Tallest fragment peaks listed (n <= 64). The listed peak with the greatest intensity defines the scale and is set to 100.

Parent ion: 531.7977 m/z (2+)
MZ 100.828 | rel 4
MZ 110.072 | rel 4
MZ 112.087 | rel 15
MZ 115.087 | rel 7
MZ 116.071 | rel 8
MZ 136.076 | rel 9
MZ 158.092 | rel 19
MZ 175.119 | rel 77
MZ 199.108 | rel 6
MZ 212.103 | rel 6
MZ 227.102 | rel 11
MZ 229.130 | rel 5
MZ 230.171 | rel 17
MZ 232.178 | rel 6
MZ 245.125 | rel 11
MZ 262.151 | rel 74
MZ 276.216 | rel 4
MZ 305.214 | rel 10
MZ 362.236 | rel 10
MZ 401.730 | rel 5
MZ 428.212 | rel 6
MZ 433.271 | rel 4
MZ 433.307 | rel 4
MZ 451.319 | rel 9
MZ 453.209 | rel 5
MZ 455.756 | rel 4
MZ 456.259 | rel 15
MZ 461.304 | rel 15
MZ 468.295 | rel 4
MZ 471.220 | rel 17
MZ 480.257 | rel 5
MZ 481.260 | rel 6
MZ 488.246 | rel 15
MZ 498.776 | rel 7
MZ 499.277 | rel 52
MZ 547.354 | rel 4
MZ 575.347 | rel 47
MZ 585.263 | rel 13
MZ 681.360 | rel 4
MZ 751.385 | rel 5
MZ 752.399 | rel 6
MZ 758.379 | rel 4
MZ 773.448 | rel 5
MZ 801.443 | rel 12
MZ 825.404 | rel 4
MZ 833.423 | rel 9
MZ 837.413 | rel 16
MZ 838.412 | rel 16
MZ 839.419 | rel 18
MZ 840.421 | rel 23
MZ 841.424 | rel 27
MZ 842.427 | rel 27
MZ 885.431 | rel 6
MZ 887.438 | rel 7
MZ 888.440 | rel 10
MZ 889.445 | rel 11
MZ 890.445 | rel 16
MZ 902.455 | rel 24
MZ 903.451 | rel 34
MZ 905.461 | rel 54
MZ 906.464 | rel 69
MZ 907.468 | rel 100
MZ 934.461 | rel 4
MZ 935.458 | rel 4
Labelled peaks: y1 175.12, y2 262.15, y4 488.25, b1 362.24, b2 461.30, b3 575.35, b5 801.44, y1-NH3 158.09, y2-NH3 245.13, y4-NH3 471.22, y5-NH3 585.26, a2 433.31, a3 547.35, a5 773.45, Imm-R-NH3 112.09, tag ion 305.21
Proposed sequence: [TMTpro]-GVNPESR - confident, 98%
Modifications: a TMTpro tag on the N-terminus
Bond coverage: 5 of 6
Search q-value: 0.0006
Observed mass: 1061.581 Da
Residues whose order the peaks leave open: P4-E5

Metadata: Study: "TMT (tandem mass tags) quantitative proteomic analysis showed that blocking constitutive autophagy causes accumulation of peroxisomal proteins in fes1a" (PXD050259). The sample under study is from Arabidopsis thaliana. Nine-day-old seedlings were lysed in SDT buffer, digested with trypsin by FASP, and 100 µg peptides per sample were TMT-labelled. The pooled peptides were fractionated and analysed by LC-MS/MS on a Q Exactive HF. Sample conditions: material: seedlings; medium: MS solid medium. Protease used: trypsin. The measurements used Q Exactive HF as the mass spectrometer and HCD for fragmentation.